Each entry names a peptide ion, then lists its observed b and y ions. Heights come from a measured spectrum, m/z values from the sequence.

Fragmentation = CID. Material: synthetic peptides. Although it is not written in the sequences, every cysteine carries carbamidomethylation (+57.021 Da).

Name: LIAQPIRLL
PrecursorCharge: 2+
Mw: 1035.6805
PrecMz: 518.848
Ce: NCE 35
mz: [227.1754,245.1860,298.2125,306.2156,370.2449,396.7581,401.2871,405.7634,426.2711,453.3002,462.3055,611.4239,636.4079,739.4825,792.5090,810.5196,905.5931]
relInt: [29,3,8,2,2,5,8,12,30,13,2,100,5,13,5,55,6]
ann: ["b2","y2","b3","y5^2","y6^2","b7^2","y3","y7^2","b4","b8^2","y8^2","y5","b6","y6","b7","y7","b8"]

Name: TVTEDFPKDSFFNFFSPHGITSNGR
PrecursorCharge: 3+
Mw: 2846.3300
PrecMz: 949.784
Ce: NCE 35
mz: [302.1711,346.1833,421.2174,431.2137,433.2154,469.7438,513.2598,517.2455,534.2631,546.2406,560.7615,586.7940,634.2957,647.3471,660.3282,693.3090,704.3686,717.3497,764.8514,790.3618,790.8839,838.3856,841.4275,864.4181,907.9341,911.9198,918.4567,938.4802,965.4476,1025.5123,1029.4950,1033.4836,1072.4916,1078.0214,1101.0023,1120.5157,1151.5557,1157.5444,1172.5807,1209.0691,1251.5842,1267.5841,1273.5905,1308.6057,1319.6492,1324.1143,1337.1165,1373.6484,1414.6525,1433.6920,1528.6954,1580.7605,1675.7639,1814.8608,1822.8323,1909.8643]
relInt: [2,9,21,4,4,13,11,2,20,6,2,6,2,11,8,6,44,9,13,7,14,31,20,8,33,12,32,100,7,51,9,11,15,86,6,6,42,20,25,24,4,5,9,3,8,6,4,1,5,2,4,1,2,1,2,4]
ann: ["b3","y3","y8^2","b4","y4","y9^2","y10^2","b9^2","y5","b5","b10^2","y11^2","b11^2","y6","y12^2","b6","y7","y13^2","b13^2","b7","y14^2","b14^2","y8","y15^2","y16^2","b15^2","b8","y9","y17^2","y10","y18^2","b9","b18^2","y19^2","b19^2","b10","y20^2","b20^2","y11","y21^2","b22^2","b11","y22^2","b23^2","y12","y23^2","b24^2","y24^2","b12","y13","b13","y14","b14","y16","b15","b16"]

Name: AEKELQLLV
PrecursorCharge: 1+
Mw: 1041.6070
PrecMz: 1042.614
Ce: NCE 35
mz: [458.2245,571.3086,699.3672,812.4512,842.5346,925.5353]
relInt: [3,10,14,46,6,100]
ann: ["b4","b5","b6","b7","y7","b8"]